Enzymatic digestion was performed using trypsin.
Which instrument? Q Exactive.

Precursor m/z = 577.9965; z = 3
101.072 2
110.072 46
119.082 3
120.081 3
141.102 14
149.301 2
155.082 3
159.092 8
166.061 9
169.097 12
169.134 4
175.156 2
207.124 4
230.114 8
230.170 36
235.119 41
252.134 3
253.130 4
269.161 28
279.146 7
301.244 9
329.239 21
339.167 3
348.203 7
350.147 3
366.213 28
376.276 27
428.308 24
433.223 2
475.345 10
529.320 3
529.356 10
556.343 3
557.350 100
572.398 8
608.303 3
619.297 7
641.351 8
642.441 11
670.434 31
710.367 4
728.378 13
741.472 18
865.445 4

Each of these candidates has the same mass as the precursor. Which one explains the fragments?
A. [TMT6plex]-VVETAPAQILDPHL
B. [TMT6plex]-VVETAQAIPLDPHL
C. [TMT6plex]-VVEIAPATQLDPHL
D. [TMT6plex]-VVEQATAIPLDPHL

Answer: C ([TMT6plex]-VVEIAPATQLDPHL). How many b and y ions match? 5 for A, 5 for B, 7 for C and 5 for D.

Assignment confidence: very high
Marked peaks:
101.072,immonium Q
110.072,immonium H
141.102,int(AP-CO)
169.097,int(AP)
207.124,int(PH-CO)
230.114,int(TQ)
230.170,tag ion
235.119,int(PH)
269.161,y2+
301.244,a1+
329.239,b1+
348.203,y3-H2O+
350.147,int(DPH)
366.213,y3+
428.308,b2+
529.356,a3+
557.350,b3+
642.441,a4+
670.434,b4+
741.472,b5+